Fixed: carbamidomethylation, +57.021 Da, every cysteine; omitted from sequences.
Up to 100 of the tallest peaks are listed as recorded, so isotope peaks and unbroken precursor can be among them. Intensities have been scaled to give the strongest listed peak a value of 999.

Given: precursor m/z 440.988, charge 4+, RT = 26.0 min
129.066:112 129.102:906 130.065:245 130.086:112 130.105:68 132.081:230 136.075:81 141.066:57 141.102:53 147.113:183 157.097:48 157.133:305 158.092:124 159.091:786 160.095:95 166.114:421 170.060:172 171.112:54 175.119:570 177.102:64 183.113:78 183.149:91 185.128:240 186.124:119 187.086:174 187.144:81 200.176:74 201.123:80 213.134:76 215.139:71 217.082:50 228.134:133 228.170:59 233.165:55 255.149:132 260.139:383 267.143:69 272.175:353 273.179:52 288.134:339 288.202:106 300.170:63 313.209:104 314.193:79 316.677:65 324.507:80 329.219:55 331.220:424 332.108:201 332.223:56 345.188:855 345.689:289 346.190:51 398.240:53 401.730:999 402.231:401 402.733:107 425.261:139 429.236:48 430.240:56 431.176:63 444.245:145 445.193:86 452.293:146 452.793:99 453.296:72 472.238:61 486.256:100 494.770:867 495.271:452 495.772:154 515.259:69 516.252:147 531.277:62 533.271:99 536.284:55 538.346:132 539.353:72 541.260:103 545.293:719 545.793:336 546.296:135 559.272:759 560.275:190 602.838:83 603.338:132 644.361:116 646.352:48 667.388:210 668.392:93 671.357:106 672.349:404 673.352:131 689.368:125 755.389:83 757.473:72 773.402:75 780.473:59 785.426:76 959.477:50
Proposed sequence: KVTDDITWIGVSDRR (near certain)
Modifications: none | Formula: C76H125N23O25 | Calculated mass: 1759.9217 Da | Bond coverage: 12 of 14 | Neutral mass: 1759.923 Da | Residues the ladder does not order: K1-V2, S12-D13
Peak annotations:
mz,ion
129.102,int(GV-CO)
130.105,int(GV-CO) 13C
157.097,int(GV)
158.092,y1-NH3
159.091,imm. W
160.095,imm. W 13C
166.114,y2(2+)
171.112,int(IG)
175.119,y1
183.113,int(VT-H2O)
187.144,int(IT-CO)
200.176,a2
201.123,int(VT)
215.139,int(IT)
217.082,int(TD)
228.170,b2
260.139,int(TW-CO)
267.143,y4(2+)
272.175,int(WI-CO)
273.179,int(WI-CO) 13C
288.134,int(TW)
300.170,int(WI)
313.209,y2-H2O
314.193,y2-NH3
316.677,y5(2+)
329.219,b3
331.220,y2
332.108,int(TDD)
332.223,y2 13C
345.188,y6(2+)
345.689,y6(2+) 13C
346.190,y6(2+) 13C2
401.730,y7(2+)
402.231,y7(2+) 13C
402.733,y7(2+) 13C2
431.176,int(VTDD)
444.245,b4
445.193,int(TDDI)
486.256,y8-NH3(2+)
494.770,y8(2+)
495.271,y8(2+) 13C
495.772,y8(2+) 13C2
516.252,y4-NH3
531.277,a5
536.284,y9-H2O(2+)
541.260,b5-H2O
545.293,y9(2+)
545.793,y9(2+) 13C
546.296,y9(2+) 13C2
559.272,b5
560.275,b5 13C
644.361,a6
671.357,y6-H2O
672.349,b6
673.352,b6 13C
689.368,y6
755.389,b7-H2O
773.402,b7
785.426,y7-NH3
959.477,b8

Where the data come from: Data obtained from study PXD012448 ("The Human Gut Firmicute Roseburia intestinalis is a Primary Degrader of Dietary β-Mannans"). The sample was taken from Roseburia intestinalis L1-82. Recorded for this sample: strain: L1-82; genome: PRJNA30005; medium: YCFA with 0.5% glucose; time: mid-exponential phase. Protein digestion was performed with trypsin. Fragmentation: HCD; instrument: Q Exactive.